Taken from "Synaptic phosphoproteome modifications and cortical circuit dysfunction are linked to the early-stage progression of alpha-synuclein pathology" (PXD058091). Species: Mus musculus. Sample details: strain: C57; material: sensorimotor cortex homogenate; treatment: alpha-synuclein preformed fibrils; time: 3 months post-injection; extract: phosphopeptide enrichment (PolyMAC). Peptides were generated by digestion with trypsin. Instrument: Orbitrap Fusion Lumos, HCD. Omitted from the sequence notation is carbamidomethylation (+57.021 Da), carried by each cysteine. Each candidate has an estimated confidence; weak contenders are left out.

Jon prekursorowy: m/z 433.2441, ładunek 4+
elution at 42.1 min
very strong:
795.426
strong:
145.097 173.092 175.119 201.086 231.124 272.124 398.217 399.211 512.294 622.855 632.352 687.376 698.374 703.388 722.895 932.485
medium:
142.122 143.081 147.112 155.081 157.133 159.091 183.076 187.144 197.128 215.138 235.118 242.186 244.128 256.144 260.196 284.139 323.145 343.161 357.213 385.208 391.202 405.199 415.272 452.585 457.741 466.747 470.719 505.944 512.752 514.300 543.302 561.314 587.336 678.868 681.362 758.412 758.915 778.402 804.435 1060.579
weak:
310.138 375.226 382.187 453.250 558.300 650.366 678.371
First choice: ITAAEALKHPWISHR (near certain)
Share of listed intensity explained: 75%
Protein's organism: Mus musculus
Observed mass: 1728.947 Da
Assigned peaks: AA internal 143.081, TA-CO internal 145.097, TA-H2O internal 155.081, W immonium 159.091, TA internal 173.092, y1 175.119, AE-H2O internal 183.076, a2 187.144, b2-H2O 197.128, AE internal 201.086, b2 215.138, HP internal 235.118, LK internal 242.186, TAA internal 244.128, PW-CO internal 256.144, AAE internal 272.124, PW internal 284.139, AAEA internal 343.161, b4 357.213, y3-NH3 382.187, AEAL internal 385.208, y6++ 398.217, y3 399.211, y7-H2O++ 457.741, y7++ 466.747, y13+++ 505.944, y4 512.294, y9++ 587.336, y10++ 622.855, y11-H2O++ 678.371, y11-NH3++ 678.868, y11++ 687.376, y5 698.374, y12++ 722.895, y13++ 758.412, y13++ iso1 758.915, y6-NH3 778.402, y6 795.426, y7 932.485, y8 1060.579